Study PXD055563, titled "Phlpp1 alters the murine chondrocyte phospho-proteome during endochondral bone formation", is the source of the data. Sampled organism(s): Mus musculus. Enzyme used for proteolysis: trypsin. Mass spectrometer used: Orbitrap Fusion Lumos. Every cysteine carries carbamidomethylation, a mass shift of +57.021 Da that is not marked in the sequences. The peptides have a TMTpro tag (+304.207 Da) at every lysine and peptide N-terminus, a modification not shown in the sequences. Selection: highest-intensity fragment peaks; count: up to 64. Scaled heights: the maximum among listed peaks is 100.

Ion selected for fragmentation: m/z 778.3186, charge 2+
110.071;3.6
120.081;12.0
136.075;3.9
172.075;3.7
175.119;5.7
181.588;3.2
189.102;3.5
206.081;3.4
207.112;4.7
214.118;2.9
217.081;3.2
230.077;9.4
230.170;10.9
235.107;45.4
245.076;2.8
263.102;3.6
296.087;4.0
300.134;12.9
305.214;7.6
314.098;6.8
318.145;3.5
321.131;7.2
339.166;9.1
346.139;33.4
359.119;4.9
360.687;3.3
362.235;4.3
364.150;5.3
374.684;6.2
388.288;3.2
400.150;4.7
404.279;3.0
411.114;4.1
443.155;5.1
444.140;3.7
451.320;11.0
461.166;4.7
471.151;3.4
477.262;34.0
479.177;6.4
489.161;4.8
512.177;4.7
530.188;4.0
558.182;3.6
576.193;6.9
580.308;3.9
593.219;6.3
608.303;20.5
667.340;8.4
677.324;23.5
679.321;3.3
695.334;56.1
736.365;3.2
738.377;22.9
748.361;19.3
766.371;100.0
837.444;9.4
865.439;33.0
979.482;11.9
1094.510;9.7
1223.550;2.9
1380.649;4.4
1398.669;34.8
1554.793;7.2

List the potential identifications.
GDMSAVNDES(ph)F - 0.99

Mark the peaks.
120.081 is imm(F) | 214.118 is int. VN | 217.081 is int. DE-CO | 230.077 is int. ND | 235.107 is y2-H3PO4 | 245.076 is int. DE | 305.214 is intact tag | 359.119 is int. NDE | 362.235 is b1 | 364.150 is y3-H3PO4 | 477.262 is b2 | 479.177 is y4-H3PO4 | 580.308 is a3 | 593.219 is y5-H3PO4 | 608.303 is b3 | 667.340 is a4 | 677.324 is b4-H2O | 695.334 is b4 | 738.377 is a5 | 748.361 is b5-H2O | 766.371 is b5 | 837.444 is a6 | 865.439 is b6 | 979.482 is b7 | 1094.510 is b8 | 1223.550 is b9

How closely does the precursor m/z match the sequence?
The theoretical value, m/z 778.3190, yields a relative error of -0.5 ppm.